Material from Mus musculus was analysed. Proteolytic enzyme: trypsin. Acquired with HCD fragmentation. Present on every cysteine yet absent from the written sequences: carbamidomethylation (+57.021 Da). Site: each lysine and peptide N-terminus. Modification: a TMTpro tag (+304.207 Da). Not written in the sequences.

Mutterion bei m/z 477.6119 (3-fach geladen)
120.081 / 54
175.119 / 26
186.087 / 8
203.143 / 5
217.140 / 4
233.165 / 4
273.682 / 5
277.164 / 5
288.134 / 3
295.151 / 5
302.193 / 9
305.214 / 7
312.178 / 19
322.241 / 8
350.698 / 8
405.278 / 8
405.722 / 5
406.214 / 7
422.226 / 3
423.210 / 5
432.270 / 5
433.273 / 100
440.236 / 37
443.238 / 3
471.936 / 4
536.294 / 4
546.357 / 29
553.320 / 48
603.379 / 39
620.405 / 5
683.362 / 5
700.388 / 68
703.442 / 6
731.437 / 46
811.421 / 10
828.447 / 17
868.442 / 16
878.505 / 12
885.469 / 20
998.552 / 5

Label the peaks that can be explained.
- Imm-F, 120.08
- y1, 175.12
- internal GQ, 186.09
- y4^2+, 277.16
- y2-17, 295.15
- intact tag, 305.21
- y2, 312.18
- y5^2+, 350.70
- a1, 405.28
- y6-17^2+, 406.21
- y3-18, 422.23
- y3-17, 423.21
- b1, 433.27
- y3, 440.24
- y7^2+, 443.24
- p-17^3+, 471.94
- y4-17, 536.29
- b2, 546.36
- y4, 553.32
- b3, 603.38
- y5-17, 683.36
- y5, 700.39
- a4, 703.44
- b4, 731.44
- y6-17, 811.42
- y6, 828.45
- y7-17, 868.44
- b5, 878.51
- y7, 885.47
- y8, 998.55

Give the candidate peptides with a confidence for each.
QLGQFLQHR [0.99]

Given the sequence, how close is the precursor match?
We calculate m/z 477.6111, so the error is +1.7 ppm.

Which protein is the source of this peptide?
AP-2 complex subunit alpha-1 (Ap2a1, P17426), residues 333 to 341 (shared; other genes: 1).

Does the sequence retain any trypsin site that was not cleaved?
There are none.